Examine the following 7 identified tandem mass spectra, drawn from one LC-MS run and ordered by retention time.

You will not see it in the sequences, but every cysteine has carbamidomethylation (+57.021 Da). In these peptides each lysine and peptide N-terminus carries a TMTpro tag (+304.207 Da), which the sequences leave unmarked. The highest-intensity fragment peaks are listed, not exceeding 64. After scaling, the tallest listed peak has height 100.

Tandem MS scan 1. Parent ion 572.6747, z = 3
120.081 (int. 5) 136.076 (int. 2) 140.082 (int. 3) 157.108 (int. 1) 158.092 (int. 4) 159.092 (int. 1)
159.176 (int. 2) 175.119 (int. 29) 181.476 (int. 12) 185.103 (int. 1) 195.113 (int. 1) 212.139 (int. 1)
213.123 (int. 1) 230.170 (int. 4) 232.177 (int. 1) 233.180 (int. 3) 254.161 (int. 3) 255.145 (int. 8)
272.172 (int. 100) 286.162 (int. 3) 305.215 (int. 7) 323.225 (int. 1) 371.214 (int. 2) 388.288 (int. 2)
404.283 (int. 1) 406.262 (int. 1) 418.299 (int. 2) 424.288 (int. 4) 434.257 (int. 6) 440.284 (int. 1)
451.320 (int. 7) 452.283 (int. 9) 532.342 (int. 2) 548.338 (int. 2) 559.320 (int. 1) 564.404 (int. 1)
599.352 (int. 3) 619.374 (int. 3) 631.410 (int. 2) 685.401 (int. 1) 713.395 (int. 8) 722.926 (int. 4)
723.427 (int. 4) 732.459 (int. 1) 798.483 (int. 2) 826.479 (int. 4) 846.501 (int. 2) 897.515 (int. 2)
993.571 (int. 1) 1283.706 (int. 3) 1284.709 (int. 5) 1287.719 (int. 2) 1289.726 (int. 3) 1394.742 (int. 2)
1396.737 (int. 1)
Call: FFNIAKDPR
Certainty: 99%
Alternative assignments: none
Precursor mass error: +0.4 ppm
Share of listed intensity explained: 71%
Observed mass: 1715.002 Da
Order not fixed by the main ion series: K6-D7
Assignments: 120.081 imm F, 157.108 y1-H2O, 158.092 y1-NH3, 175.119 y1, 254.161 y2-H2O, 255.145 y2-NH3, 272.172 y2, 305.215 cleaved tag, 424.288 a1, 452.283 b1, 548.338 internal KD, 599.352 b2, 619.374 internal AKD, 685.401 a3, 713.395 b3, 722.926 b7++, 723.427 b7++ isotope, 732.459 internal IAKD, 798.483 a4, 826.479 b4, 897.515 b5

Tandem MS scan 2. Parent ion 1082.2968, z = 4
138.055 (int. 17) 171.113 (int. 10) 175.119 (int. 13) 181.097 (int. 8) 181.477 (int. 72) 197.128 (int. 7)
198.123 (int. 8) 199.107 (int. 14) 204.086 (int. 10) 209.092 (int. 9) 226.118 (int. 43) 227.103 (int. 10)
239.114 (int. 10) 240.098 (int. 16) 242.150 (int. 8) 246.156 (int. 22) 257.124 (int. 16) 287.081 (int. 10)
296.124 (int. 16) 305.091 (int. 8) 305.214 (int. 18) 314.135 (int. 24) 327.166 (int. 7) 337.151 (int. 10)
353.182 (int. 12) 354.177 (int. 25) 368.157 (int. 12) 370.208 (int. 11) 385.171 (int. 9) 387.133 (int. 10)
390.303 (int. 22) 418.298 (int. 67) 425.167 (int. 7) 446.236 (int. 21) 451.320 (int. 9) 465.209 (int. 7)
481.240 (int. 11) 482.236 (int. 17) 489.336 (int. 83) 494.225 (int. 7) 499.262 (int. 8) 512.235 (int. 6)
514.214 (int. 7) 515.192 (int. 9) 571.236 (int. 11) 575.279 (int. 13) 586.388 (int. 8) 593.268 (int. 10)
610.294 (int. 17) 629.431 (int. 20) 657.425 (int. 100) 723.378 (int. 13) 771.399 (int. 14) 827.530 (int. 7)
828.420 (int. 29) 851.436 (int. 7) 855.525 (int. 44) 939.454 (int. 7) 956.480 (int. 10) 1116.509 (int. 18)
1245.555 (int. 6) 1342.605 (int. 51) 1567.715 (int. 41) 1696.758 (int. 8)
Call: IAPAPTPTDAEGLPQQQQLQQLEPQPECQGPVEAEAR
Certainty: 90%
Alternative assignments: none
Precursor mass error: +0.5 ppm
Share of listed intensity explained: 79%
Observed mass: 4325.158 Da
Order not fixed by the main ion series: P5-T6, P7-L22, P24-Q25, P31-V32, A34-E35
Assignments: 171.113 internal GL, 175.119 y1, 181.097 internal PT-H2O, 197.128 internal PV, 198.123 internal PQ-CO, 199.107 internal PT, 209.092 internal EP-H2O, 226.118 internal PQ, 227.103 internal EP, 242.150 internal QL, 246.156 y2, 257.124 internal QQ, 296.124 internal PTD-H2O, 305.214 cleaved tag, 314.135 internal PTD, 354.177 internal PQQ, 370.208 internal QQL, 385.171 internal PTDA, 387.133 internal PEC, 390.303 a1, 418.298 b1, 446.236 y4, 482.236 internal PQQQ, 489.336 b2, 512.235 internal PTPTD, 514.214 internal PTDAE, 515.192 internal QPEC, 571.236 internal PTDAEG, 575.279 y5, 586.388 b3, 610.294 internal PQQQQ, 629.431 a4, 657.425 b4, 723.378 internal PQQQQL, 771.399 y7, 827.530 a6, 828.420 y8, 855.525 b6, 939.454 y9-NH3, 956.480 y9, 1116.509 y10, 1245.555 y11, 1342.605 y12, 1567.715 y14, 1696.758 y15

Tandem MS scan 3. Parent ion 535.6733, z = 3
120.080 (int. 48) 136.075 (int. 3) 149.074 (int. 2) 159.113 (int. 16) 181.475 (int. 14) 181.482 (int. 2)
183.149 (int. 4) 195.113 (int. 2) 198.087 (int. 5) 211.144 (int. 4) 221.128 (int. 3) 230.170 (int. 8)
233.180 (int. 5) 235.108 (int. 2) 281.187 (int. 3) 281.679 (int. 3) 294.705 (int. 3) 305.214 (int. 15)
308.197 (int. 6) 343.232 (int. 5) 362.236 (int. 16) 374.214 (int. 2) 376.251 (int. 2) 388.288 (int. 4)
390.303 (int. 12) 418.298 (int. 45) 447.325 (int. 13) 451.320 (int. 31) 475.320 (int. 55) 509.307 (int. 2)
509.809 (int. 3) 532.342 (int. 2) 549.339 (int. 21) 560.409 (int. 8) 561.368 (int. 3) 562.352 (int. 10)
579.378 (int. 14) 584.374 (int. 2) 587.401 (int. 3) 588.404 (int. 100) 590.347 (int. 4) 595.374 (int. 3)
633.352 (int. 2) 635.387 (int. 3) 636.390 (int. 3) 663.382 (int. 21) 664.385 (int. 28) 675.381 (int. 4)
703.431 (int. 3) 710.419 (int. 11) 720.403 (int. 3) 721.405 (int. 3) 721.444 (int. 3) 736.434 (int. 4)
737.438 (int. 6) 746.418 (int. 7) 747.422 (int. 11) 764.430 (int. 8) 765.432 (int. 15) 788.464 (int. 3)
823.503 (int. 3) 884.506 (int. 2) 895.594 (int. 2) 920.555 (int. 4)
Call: GILPPLMQK
Certainty: 99%
Alternative assignments: none
Precursor mass error: +0.0 ppm
Share of listed intensity explained: 47%
Observed mass: 1603.998 Da
Order not fixed by the main ion series: none
Assignments: 183.149 internal LP-CO, 195.113 internal PP, 211.144 internal LP, 281.679 y2-NH3++, 305.214 cleaved tag, 308.197 internal LPP, 362.236 b1, 447.325 a2, 451.320 y1, 475.320 b2, 509.307 y6++, 560.409 a3, 561.368 y2-H2O, 562.352 y2-NH3, 579.378 y2, 588.404 b3, 710.419 y3, 823.503 y4, 895.594 b6, 920.555 y5

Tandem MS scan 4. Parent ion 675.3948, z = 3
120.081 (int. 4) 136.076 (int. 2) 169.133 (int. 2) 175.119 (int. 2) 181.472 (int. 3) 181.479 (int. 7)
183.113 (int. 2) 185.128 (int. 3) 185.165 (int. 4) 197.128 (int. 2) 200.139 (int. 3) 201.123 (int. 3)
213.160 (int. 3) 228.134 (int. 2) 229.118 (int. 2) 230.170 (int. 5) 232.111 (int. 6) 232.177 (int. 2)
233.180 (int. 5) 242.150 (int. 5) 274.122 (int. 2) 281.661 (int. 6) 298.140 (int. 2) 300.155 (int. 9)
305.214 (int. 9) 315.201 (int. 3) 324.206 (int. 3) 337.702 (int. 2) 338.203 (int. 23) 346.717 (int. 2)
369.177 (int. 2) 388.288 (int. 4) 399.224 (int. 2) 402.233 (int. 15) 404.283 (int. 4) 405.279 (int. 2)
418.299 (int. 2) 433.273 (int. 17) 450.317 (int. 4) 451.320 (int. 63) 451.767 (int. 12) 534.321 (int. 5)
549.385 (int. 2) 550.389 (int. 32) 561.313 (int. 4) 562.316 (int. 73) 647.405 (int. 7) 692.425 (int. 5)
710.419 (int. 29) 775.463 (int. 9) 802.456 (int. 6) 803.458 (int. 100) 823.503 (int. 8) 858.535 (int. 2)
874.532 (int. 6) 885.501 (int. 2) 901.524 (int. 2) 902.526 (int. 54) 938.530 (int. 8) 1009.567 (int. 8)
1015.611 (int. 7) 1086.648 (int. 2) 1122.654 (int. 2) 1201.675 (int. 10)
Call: QELQVIADLCVK
Certainty: 99%
Alternative assignments: none
Precursor mass error: -0.4 ppm
Share of listed intensity explained: 77%
Observed mass: 2023.163 Da
Order not fixed by the main ion series: L3-Q4
Assignments: 185.128 internal IA, 185.165 internal VI-CO, 200.139 internal QV-CO, 201.123 internal DL-CO, 213.160 internal VI, 228.134 internal QV, 229.118 internal DL, 242.150 internal LQ, 274.122 internal LC, 300.155 internal IAD, 305.214 cleaved tag, 399.224 internal VIAD, 405.279 a1, 433.273 b1, 451.320 y1, 534.321 a2, 550.389 y2, 562.316 b2, 647.405 a3, 710.419 y3, 775.463 a4, 803.458 b4, 823.503 y4, 874.532 a5, 885.501 b5-NH3, 902.526 b5, 938.530 y5, 1009.567 y6, 1015.611 b6, 1086.648 b7, 1122.654 y7, 1201.675 b8

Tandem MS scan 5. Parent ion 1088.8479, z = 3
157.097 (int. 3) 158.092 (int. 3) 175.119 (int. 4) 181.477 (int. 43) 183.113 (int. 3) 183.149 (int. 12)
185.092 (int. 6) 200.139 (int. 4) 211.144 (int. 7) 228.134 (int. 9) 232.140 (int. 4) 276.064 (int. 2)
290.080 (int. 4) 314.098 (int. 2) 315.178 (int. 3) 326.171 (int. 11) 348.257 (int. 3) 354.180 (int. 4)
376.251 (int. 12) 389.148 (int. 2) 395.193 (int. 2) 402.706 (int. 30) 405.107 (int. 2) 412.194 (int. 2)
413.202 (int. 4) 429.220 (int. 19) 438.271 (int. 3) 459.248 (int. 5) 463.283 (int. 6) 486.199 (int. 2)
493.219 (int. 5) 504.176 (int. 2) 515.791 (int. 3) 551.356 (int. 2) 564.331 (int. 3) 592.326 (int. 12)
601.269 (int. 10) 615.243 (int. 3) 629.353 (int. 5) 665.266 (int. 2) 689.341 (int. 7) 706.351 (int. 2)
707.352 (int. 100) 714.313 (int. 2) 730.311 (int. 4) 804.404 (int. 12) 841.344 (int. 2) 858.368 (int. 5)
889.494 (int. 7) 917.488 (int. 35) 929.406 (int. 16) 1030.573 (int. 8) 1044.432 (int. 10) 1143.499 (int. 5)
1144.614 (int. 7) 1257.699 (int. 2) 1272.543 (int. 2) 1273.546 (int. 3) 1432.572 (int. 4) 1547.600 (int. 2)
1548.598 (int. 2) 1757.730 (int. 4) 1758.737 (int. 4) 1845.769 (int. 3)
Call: ASEDPLLNLVSPLDCEVDAQEGDNM[+15.9949]GR
Certainty: 99%
Alternative assignments: none
Precursor mass error: -0.9 ppm
Share of listed intensity explained: 79%
Observed mass: 3263.522 Da
Order not fixed by the main ion series: V10-E21, G22-D23, N24-M25
Assignments: 157.097 internal SP-CO, 158.092 y1-NH3, 175.119 y1, 183.149 internal PL-CO, 185.092 internal SP, 200.139 internal LN-CO, 211.144 internal PL, 228.134 internal LN, 232.140 y2, 276.064 internal DC, 290.080 internal CE, 315.178 y3-CH4SO, 326.171 internal DPL, 348.257 a1, 376.251 b1, 389.148 y7-NH3++, 405.107 internal DCE, 413.202 internal SPLD, 429.220 y4-CH4SO, 438.271 internal PLLN, 463.283 b2, 486.199 internal PLDC, 493.219 y4, 504.176 internal DCEV, 551.356 internal PLLNL, 564.331 a3, 592.326 b3, 601.269 y6-CH4SO, 615.243 internal PLDCE, 665.266 y6, 689.341 b4-H2O, 707.352 b4, 714.313 internal PLDCEV, 730.311 y7-CH4SO, 804.404 b5, 858.368 y8-CH4SO, 889.494 a6, 917.488 b6, 929.406 y9-CH4SO, 1030.573 b7, 1044.432 y10-CH4SO, 1143.499 y11-CH4SO, 1144.614 b8, 1257.699 b9, 1272.543 y12-CH4SO, 1273.546 y12-CH4SO isotope, 1432.572 y13-CH4SO, 1547.600 y14-CH4SO, 1548.598 y14-CH4SO isotope, 1757.730 y16-CH4SO, 1758.737 y16-CH4SO isotope

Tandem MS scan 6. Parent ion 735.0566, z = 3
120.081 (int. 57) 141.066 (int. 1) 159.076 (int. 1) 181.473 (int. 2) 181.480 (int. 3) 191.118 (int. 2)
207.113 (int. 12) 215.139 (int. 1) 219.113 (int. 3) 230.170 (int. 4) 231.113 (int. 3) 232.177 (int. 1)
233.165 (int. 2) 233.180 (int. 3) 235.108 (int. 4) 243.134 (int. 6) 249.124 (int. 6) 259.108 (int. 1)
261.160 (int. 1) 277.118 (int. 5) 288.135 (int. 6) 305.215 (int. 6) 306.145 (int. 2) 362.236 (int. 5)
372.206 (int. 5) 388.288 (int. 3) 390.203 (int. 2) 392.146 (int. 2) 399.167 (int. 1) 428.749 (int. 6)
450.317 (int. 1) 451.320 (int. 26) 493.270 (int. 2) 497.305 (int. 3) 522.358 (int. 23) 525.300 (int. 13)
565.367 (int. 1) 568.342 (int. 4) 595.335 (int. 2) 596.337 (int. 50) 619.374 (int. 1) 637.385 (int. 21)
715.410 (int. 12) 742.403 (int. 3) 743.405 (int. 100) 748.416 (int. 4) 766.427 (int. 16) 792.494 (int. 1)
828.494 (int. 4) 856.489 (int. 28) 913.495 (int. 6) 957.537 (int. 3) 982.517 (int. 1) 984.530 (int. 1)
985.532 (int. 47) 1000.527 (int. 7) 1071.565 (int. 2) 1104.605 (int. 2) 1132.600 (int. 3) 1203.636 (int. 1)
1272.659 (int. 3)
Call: GYAFIEFASFEDAK
Certainty: 99%
Alternative assignments: none
Precursor mass error: -0.7 ppm
Share of listed intensity explained: 92%
Observed mass: 2202.148 Da
Order not fixed by the main ion series: none
Assignments: 120.081 imm F, 141.066 internal AS-H2O, 159.076 internal AS, 191.118 internal AF-CO, 207.113 internal YA-CO, 215.139 internal IE-CO, 219.113 internal AF, 233.165 internal FI-CO, 235.108 internal YA, 243.134 internal IE, 249.124 internal EF-CO, 259.108 internal EF-H2O, 261.160 internal FI, 277.118 internal EF, 288.135 internal FAS-H2O, 305.215 cleaved tag, 306.145 internal FAS, 362.236 b1, 390.203 internal FIE, 392.146 internal FED, 451.320 y1, 497.305 a2, 522.358 y2, 525.300 b2, 568.342 a3, 596.337 b3, 619.374 y3-H2O, 637.385 y3, 715.410 a4, 743.405 b4, 748.416 y4-H2O, 766.427 y4, 828.494 a5, 856.489 b5, 913.495 y5, 957.537 a6, 982.517 y6-H2O, 985.532 b6, 1000.527 y6, 1071.565 y7, 1104.605 a7, 1132.600 b7, 1203.636 b8, 1272.659 b9-H2O

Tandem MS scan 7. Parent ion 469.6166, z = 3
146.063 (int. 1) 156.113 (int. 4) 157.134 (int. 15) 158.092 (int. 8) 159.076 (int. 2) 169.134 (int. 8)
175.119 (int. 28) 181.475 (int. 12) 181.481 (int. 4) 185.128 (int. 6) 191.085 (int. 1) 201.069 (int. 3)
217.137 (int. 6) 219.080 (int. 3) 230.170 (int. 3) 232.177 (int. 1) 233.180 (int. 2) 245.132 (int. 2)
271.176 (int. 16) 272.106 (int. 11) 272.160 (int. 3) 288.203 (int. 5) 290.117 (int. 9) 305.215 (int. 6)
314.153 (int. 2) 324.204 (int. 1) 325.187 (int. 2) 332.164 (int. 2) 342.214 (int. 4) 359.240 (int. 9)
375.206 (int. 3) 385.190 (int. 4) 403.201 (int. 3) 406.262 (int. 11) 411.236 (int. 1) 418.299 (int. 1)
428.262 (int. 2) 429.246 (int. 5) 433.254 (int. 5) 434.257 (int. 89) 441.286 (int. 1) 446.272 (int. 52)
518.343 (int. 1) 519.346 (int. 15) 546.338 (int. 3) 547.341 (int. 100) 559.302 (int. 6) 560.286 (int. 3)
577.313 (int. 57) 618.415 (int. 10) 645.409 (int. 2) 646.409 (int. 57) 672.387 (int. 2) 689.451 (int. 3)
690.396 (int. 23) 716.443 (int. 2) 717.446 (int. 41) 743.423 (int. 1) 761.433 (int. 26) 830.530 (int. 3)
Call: ELVALMSAIR
Certainty: 99%
Alternative assignments: none
Precursor mass error: -0.6 ppm
Share of listed intensity explained: 91%
Observed mass: 1405.828 Da
Order not fixed by the main ion series: none
Assignments: 157.134 internal AL-CO, 158.092 y1-NH3, 159.076 internal SA, 175.119 y1, 185.128 internal AL, 191.085 internal MS-CO, 201.069 internal MS-H2O, 217.137 internal LM-CO, 219.080 internal MS, 245.132 internal LM, 271.176 y2-NH3, 272.106 internal MSA-H2O, 272.160 internal SAI, 288.203 y2, 290.117 internal MSA, 305.215 cleaved tag, 314.153 internal LMS-H2O, 332.164 internal LMS, 342.214 y3-NH3, 359.240 y3, 403.201 internal ALMS, 406.262 a1, 428.262 y4-H2O, 429.246 y4-NH3, 434.257 b1, 446.272 y4, 519.346 a2, 547.341 b2, 559.302 y5-H2O, 560.286 y5-NH3, 577.313 y5, 618.415 a3, 646.409 b3, 672.387 y6-H2O, 689.451 a4, 690.396 y6, 717.446 b4, 743.423 y7-H2O, 761.433 y7, 830.530 b5

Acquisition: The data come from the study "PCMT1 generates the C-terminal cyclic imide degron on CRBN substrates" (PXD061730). Species listed for the study: Homo sapiens and Mus musculus. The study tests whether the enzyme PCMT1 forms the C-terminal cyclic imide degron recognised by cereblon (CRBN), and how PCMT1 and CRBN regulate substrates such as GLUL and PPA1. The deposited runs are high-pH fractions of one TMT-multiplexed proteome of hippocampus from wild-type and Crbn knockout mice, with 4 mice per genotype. Conditions of this sample: run type: fraction series; material: hippocampus; tmt channels: wild type and Crbn knockout mice (4 each); fraction: 14. Digestion protease: trypsin. The mass spectrometer used was Orbitrap Eclipse, with HCD as the fragmentation method.